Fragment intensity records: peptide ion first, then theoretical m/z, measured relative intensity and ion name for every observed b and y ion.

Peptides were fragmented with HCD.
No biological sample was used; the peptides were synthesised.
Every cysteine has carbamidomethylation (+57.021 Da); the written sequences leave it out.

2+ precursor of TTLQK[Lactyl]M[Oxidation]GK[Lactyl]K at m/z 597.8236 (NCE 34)
751.402 (100) = y5
992.544 (81) = y7
879.460 (76) = y6
203.103 (68) = b2
551.286 (59) = y4
404.250 (56) = y3
147.113 (29) = y1
496.776 (26) = y7(2+)
440.234 (14) = y6(2+)
347.229 (14) = y2
1093.592 (9) = y8
644.361 (4) = b5
444.245 (4) = b4
316.187 (4) = b3
376.205 (3) = y5(2+)
547.300 (3) = y8(2+)
791.397 (1) = b6

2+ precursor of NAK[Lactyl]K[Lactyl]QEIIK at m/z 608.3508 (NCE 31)
147.113 (100) = y1
830.498 (73) = y6
260.197 (44) = y2
586.320 (40) = b4
186.087 (32) = b2
1030.614 (31) = y7
386.203 (31) = b3
515.811 (27) = y7(2+)
630.382 (24) = y5
714.378 (10) = b5
502.324 (8) = y4
422.214 (7) = b6(2+)
373.281 (6) = y3
843.421 (5) = b6
551.329 (3) = y8(2+)
293.663 (2) = b4(2+)
315.695 (1) = y5(2+)
478.756 (1) = b7(2+)

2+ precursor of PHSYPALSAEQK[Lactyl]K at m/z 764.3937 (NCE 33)
235.119 (100) = b2
1043.573 (66) = y9
147.113 (54) = y1
1293.668 (38) = y11
1206.636 (21) = y10
347.229 (15) = y2
762.399 (15) = y6
715.867 (14) = y12(2+)
875.483 (13) = y7
322.151 (12) = b3
475.287 (9) = y3
604.330 (9) = y4
675.367 (8) = y5
1181.559 (6) = b11
1053.500 (6) = b10
485.214 (6) = b4
946.520 (5) = y8
527.254 (4) = b10(2+)

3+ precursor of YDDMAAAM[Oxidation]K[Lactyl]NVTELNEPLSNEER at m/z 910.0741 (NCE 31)
844.416 (100) = y7
175.119 (31) = y1
394.124 (24) = b3
634.279 (21) = y5
1087.501 (20) = y9
422.712 (20) = y7(2+)
1200.585 (17) = y10
878.382 (15) = b15(2+)
973.458 (12) = y8
596.202 (9) = b5
304.162 (8) = y2
667.239 (8) = b6
433.204 (8) = y3
1430.676 (6) = y12
649.773 (5) = b11(2+)
942.903 (5) = b16(2+)
525.165 (5) = b4
738.276 (4) = b7
279.098 (4) = b2
1067.010 (3) = y18(2+)
1031.491 (3) = y17(2+)
1085.428 (3) = b9
547.247 (3) = y4
1298.539 (3) = b11
1643.787 (2) = y14
1329.628 (2) = y11
764.818 (2) = b13(2+)
765.376 (1) = y13(2+)
1199.471 (1) = b10

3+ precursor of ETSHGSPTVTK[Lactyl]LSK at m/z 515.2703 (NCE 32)
234.145 (100) = y2
648.393 (76) = y5
147.113 (70) = y1
599.242 (32) = b6
747.461 (28) = y6
324.700 (25) = y5(2+)
347.229 (21) = y3
547.345 (18) = y4
473.284 (17) = y8(2+)
848.509 (16) = y7
797.342 (10) = b8
374.234 (9) = y6(2+)
499.233 (7) = b10(2+)
448.709 (6) = b9(2+)
348.651 (5) = b7(2+)
896.411 (4) = b9
318.130 (2) = b3
613.841 (2) = y11(2+)
455.188 (1) = b4

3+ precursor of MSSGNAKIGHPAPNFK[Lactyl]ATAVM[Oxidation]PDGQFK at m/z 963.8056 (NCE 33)
691.341 (100) = y6
1509.727 (38) = b15
479.261 (38) = y4
1180.567 (38) = y11
838.376 (34) = y7
937.445 (30) = y8
1109.530 (28) = y10
1008.482 (20) = y9
294.181 (10) = y2
576.285 (9) = b12(2+)
1107.554 (9) = y20(2+)
1380.683 (8) = y12
147.113 (6) = y1
953.972 (6) = y17(2+)
869.927 (5) = y15(2+)
594.288 (5) = y5
419.692 (4) = y7(2+)
492.240 (4) = b10(2+)
1051.012 (3) = y19(2+)
422.240 (3) = y3
1738.847 (3) = y15
555.268 (3) = y10(2+)
240.134 (2) = y4(2+)
1362.658 (2) = b14
1022.501 (2) = y18(2+)
1906.937 (2) = y17
346.174 (1) = y6(2+)
1527.751 (1) = y13
469.226 (1) = y8(2+)
624.811 (1) = b13(2+)